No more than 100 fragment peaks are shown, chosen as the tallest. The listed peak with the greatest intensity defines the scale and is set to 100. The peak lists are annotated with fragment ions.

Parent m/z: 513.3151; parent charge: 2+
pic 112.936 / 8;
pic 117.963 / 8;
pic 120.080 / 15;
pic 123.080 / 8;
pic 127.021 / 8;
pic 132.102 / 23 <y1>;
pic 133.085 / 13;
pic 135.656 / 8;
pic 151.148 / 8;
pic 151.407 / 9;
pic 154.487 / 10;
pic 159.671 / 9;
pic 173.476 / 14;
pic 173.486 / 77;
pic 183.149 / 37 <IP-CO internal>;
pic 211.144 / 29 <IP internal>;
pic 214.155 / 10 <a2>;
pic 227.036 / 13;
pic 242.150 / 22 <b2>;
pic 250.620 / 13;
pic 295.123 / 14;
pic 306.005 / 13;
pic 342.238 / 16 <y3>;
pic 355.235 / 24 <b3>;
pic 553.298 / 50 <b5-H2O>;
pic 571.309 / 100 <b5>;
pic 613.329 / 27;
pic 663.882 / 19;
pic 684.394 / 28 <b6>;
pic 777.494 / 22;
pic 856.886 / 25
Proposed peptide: QLITDIPLL [99%]
Elemental formula: C48H84N10O14
Theoretical neutral mass: 1024.6168 Da
Error: -1.2 ppm
Bonds covered: 5 of 8
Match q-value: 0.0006
Protein match: Dymeclin (DYM, Q7RTS9)
Measured neutral mass: 1024.616 Da

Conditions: The sample comes from Homo sapiens. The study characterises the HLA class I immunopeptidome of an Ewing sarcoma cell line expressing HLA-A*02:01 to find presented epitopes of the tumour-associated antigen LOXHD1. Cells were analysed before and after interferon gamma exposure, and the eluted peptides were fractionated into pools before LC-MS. The sample: run type: fraction series; strain: SK-N-MC expressing HLA-A*02:01; material: cells; health: Ewing sarcoma; treatment: untreated; extract: HLA class I peptides (bb7.2 immunoprecipitation); fraction: 10. Protease: none. Instrument | Orbitrap Fusion.